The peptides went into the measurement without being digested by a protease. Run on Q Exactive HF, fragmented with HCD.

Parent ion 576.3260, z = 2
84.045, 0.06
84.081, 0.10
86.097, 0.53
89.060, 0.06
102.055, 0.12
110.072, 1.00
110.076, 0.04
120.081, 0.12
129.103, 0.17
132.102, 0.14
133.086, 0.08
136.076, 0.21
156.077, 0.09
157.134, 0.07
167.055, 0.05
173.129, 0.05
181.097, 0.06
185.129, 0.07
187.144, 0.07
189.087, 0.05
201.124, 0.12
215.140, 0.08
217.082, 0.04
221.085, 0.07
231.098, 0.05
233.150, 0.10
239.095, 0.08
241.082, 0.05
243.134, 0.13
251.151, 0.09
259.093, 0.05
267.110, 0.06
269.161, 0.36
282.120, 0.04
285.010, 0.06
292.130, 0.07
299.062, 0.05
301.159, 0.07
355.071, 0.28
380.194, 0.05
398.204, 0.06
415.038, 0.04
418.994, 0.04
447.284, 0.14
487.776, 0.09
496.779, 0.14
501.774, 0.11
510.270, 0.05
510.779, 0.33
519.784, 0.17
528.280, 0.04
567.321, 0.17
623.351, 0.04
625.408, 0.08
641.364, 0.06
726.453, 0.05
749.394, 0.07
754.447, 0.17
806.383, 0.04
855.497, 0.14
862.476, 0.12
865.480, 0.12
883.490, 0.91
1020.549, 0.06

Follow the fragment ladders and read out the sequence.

Precursor m/z 576.3260, charge 2+, neutral mass 1150.637 Da.

Beginning at water plus a proton (19.018), read the y ions from the C-terminus:
y1 132.102: +113.084 = L/I
y2 269.161: +137.059 = H
y3 398.204: +129.043 = E
What is left from the last y ion to MH+: 753.44 = unidentified residues

Series: b; read from: N-terminus; start: a proton (1.007):
b2 259.093: +258.086 = tentatively E + E
b4 528.280: +269.187 = a gap that fits L/I + R (order open)
b5 641.364: +113.084 = L/I
b6 754.447: +113.083 = L/I
b7 883.490: +129.043 = E
b8 1020.549: +137.059 = H
Delta mass, final b ion to full peptide (MH+ minus water): 113.09 = L/I

These steps get as far as <258.086><269.187>LLEHL, leaving the gaps open. Read L as L or I.

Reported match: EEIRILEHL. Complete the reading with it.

The gap of 258.086 is EE, calculated 258.085.
The gap of 269.187 is IR, calculated 269.185.
Calculated mass 1150.635 Da; observed 1150.637 Da.

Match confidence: 99%
Interpreted peaks:
84.045 → imm E-H2O
86.097 → imm L/I
102.055 → a1
110.072 → imm H
132.102 → y1
215.140 → internal-EI-CO
231.098 → a2
241.082 → b2-H2O
243.134 → internal-EI
251.151 → y2-H2O
259.093 → b2
267.110 → internal-EH
269.161 → y2
380.194 → y3-H2O
398.204 → y3
447.284 → y7²⁺
501.774 → b8-H2O²⁺
510.270 → b4-H2O
510.779 → b8²⁺
528.280 → b4
567.321 → precursor-H2O²⁺
623.351 → b5-H2O
641.364 → b5
726.453 → a6
754.447 → b6
855.497 → a7
865.480 → b7-H2O
883.490 → b7
1020.549 → b8